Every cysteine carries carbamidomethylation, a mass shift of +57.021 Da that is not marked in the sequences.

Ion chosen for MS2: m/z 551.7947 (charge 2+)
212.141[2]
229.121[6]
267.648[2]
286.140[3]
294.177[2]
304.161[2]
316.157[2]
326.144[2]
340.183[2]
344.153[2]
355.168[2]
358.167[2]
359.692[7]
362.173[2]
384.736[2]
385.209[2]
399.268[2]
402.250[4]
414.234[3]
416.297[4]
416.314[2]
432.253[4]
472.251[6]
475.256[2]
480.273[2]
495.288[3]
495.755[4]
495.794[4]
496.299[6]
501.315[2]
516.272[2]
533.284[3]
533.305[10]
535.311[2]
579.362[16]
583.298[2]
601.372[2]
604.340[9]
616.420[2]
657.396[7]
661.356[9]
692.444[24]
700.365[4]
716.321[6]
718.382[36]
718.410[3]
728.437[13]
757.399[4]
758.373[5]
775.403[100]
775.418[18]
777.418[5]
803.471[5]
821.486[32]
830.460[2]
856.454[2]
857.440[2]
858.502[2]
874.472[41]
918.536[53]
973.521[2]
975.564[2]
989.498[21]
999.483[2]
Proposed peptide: LDVGGGATKER
Reliability: 99%
Modified residues: none
Matched intensity: 49%
Cleavages seen: 9 of 10
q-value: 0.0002
Protein's organism: Escherichia coli
Observed mass: 1101.575 Da
Annotated peaks:
m/z 304.161: y2
m/z 432.253: y3
m/z 533.305: y4
m/z 604.340: y5
m/z 661.356: y6
m/z 718.382: y7
m/z 359.692: y7²⁺
m/z 775.403: y8
m/z 874.472: y9
m/z 989.498: y10
m/z 229.121: b2
m/z 385.209: b4
m/z 516.272: y4-NH3
m/z 700.365: y7-H2O
m/z 757.399: y8-H2O
m/z 758.373: y8-NH3
m/z 856.454: y9-H2O
m/z 857.440: y9-NH3

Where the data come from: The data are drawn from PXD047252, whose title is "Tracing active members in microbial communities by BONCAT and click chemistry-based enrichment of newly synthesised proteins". Organisms in this study: Saccharomyces cerevisiae and Escherichia coli str. K-12 substr. W3110. Conditions of this sample: extract: newly synthesised protein eluate (amino acid-blocked streptavidin beads). The protease here was trypsin. Spectrometer: Bruker Daltonics timsTOF series.